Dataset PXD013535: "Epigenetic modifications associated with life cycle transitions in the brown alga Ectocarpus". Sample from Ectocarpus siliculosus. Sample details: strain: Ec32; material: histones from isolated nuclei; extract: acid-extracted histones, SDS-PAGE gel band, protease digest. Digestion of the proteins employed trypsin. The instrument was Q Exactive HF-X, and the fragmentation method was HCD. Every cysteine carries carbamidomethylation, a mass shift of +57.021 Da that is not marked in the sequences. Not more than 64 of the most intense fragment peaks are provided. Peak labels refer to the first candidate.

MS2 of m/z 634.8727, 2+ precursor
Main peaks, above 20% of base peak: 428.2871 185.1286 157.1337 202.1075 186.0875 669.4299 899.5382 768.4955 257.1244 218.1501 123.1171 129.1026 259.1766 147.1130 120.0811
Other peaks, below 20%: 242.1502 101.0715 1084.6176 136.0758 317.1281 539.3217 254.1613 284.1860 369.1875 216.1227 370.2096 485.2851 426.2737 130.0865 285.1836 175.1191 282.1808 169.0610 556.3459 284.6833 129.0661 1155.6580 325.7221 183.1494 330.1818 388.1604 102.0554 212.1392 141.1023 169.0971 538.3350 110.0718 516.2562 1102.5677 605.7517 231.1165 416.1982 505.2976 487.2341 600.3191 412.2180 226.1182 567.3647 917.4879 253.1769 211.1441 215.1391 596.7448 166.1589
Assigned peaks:
y1+ +K	147.1130
y2+ +A	218.1501
y4+ +PI	428.2871
y5+ +Q	556.3459
y6+ +L	669.4299
y7+ +V	768.4955
y8+ +M	899.5382
y10+ +GQ	1084.6176
y11+ +A	1155.6580
b2+ +IA	185.1286
b3+ +G	242.1502
b4+ +Q	370.2096
b6+ +MV	600.3191
y1-H2O+	129.1026
y1-NH3+	130.0865
y5-NH3+	539.3217
a2+	157.1337
AG internal	129.0661
PI-CO internal	183.1494
GQ internal	186.0875
PI internal	211.1441
QP internal	226.1182
MV internal	231.1165
AGQ internal	257.1244
PIA internal	282.1808
GQM internal	317.1281
GQMV internal	416.1982
imm(Q)	101.0715
Best hit: IAGQMVLQPIAK (prob. 0.99)
Modified residues: none
Elemental formula: C57H101N15O15S
Calculated monoisotopic mass: 1267.7322 Da
Intensity explained: 62%
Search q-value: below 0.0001
Protein match: transketolase (Esi_0002_0327, D7FQF5)
Position in protein: 422-433